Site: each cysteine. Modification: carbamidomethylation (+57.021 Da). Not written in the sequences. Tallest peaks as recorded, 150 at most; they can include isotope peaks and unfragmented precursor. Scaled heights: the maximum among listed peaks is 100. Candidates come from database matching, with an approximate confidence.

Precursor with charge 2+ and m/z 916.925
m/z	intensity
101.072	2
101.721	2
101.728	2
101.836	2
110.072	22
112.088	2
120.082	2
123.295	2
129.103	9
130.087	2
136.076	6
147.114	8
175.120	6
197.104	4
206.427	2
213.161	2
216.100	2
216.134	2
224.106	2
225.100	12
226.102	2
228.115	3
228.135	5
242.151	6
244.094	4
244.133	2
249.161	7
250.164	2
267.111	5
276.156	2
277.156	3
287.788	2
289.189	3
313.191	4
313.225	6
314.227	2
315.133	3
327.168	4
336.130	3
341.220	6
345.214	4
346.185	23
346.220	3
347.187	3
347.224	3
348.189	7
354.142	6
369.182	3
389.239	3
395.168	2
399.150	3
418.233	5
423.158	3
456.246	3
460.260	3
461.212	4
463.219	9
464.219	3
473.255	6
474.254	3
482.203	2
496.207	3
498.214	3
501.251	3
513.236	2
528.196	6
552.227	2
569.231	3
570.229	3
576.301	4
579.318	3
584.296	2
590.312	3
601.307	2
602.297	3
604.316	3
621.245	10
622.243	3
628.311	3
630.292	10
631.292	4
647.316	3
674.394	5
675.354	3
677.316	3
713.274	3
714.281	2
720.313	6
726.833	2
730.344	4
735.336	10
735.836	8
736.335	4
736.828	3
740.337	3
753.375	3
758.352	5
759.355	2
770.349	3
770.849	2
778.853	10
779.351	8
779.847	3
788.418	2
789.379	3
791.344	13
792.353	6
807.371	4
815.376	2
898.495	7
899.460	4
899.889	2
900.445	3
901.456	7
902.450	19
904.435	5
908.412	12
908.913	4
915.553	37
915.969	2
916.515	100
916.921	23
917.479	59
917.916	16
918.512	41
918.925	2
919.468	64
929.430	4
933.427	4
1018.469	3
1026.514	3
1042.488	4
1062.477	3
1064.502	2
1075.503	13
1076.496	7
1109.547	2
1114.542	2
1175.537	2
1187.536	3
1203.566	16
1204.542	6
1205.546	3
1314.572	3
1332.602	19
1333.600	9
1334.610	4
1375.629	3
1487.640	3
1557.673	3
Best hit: YLSHEQGNIAVCDGNR
Posterior probability: 99%
Modified residues: only the fixed ones | Calculated monoisotopic mass: 1831.8271 Da | Share of listed intensity explained: 33% | Backbone bonds with an ion: 13 of 15 | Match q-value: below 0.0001 | Protein match: Zinc finger CHCC-type domain-containing protein (CAALFM_C208650WA, Q59Y38) | Protein positions: 99-114 | Taxon: Candida albicans | Measured neutral mass: 1831.835 Da | Order not shown by the fragments: Y1-L2, G14-N15
Labelled peaks:
precursor++	916.921
y3	346.185
immonium H	110.072
y12	1332.602
y11	1203.566
y10	1075.503
y7	791.344
precursor-NH3++	908.412
y5	621.245
y14++	778.853
y13++	735.336
b5	630.292
y12 isotope	1333.600
y14++ isotope	779.351
y13++ isotope	735.836
a2	249.161
y1	175.120
a4	473.255
int. SHE	354.142
immonium Y	136.076
y6	720.313
y7 isotope	792.353
y8	904.435
b6	758.352
y4	461.212
y13++ 2nd isotope	736.335
b5 isotope	631.292
y12 2nd isotope	1334.610
precursor-NH3++ isotope	908.913
y5 isotope	622.243
b6-H2O	740.337
a5	602.297
int. EQG	315.133
y3 isotope	347.187
b4	501.251
b2	277.156
y9	1018.469
y14++ 2nd isotope	779.847
a4 isotope	474.254
int. SHE-H2O	336.130
b6 isotope	759.355
b7	815.376
int. SHEQ	482.203
int. HEQ	395.168
immonium R-NH3	112.088
a2 isotope	250.164
b9-NH3++	513.236
immonium Q	101.072

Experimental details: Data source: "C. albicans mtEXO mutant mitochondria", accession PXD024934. The biological source of the sample is Candida albicans. The proteins were cleaved with trypsin. Fragmentation: HCD; instrument: LTQ Orbitrap Elite.